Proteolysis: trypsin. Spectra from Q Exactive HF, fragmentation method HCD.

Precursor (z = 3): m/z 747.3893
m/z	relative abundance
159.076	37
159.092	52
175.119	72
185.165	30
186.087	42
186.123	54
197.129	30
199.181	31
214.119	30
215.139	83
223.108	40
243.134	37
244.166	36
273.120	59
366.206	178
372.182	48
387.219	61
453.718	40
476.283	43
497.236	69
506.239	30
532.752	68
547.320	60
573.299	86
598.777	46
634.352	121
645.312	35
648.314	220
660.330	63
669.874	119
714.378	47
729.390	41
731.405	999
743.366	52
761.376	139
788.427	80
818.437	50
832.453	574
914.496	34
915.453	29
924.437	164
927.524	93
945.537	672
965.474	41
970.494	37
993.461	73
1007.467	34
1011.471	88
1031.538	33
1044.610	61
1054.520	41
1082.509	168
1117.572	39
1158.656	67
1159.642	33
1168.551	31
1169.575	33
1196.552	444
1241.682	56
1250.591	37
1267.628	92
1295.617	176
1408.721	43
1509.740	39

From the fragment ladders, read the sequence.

The precursor m/z of 747.3893 at charge 3+ translates to a neutral mass of 2239.146 Da.

We read the y series from the C-terminus, starting from water plus a proton (19.018):
y1 175.119: +156.101 = R
y ion 476.283: +301.164 = an unread stretch
y ion 547.320: +71.037 = A
y ion 634.352: +87.032 = S
y ion 731.405: +97.053 = P
y ion 832.453: +101.048 = T
y ion 945.537: +113.084 = L/I
y ion 1044.610: +99.073 = V
y ion 1158.656: +114.046 = N
Final y -> MH+: 1081.50 = an unread stretch

Beginning at a proton (1.007), read the b ions from the N-terminus:
b ion 387.219: +386.212 = an unread stretch
b ion 573.299: +186.080 = W
b ion 660.330: +87.031 = S
b ion 761.376: +101.046 = T
b ion 924.437: +163.061 = Y
b ion 1011.471: +87.034 = S
b ion 1082.509: +71.038 = A
b ion 1196.552: +114.043 = N
b ion 1295.617: +99.065 = V
b ion 1509.740: +214.123 = maybe L/I + T; order not shown

What the steps support is [386.212]WSTYSANVLTPSA[301.164]R; they leave the rest open. Leu and Ile weigh the same, so both are written L.

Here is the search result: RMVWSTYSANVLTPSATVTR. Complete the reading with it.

- RMV: calculated 386.210, observed 386.212
- TVT: calculated 301.164, observed 301.164
The whole peptide comes to 2239.142 Da, against 2239.146 measured.

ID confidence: 99%
Peak assignments: int SA at 159.076; immonium W at 159.092; y1 at 175.119; int AN at 186.087; int NV-CO at 186.123; int LT-H2O at 197.129; int NV at 214.119; int LT at 215.139; int SAN at 273.120; y7++ at 366.206; b3 at 387.219; b7-H2O++ at 453.718; y4 at 476.283; b8-H2O++ at 497.236; b8++ at 506.239; b9-H2O++ at 532.752; y5 at 547.320; b4 at 573.299; b10++ at 598.777; y6 at 634.352; b11++ at 648.314; b5 at 660.330; y7-NH3 at 714.378; y7 at 731.405; b6-H2O at 743.366; b6 at 761.376; y8 at 832.453; b7 at 924.437; y9-H2O at 927.524; y9 at 945.537; b8-H2O at 993.461; b8 at 1011.471; y10 at 1044.610; a9 at 1054.520; b9 at 1082.509; y11 at 1158.656; a10 at 1168.551; b10 at 1196.552; a11 at 1267.628; b11 at 1295.617; b13 at 1509.740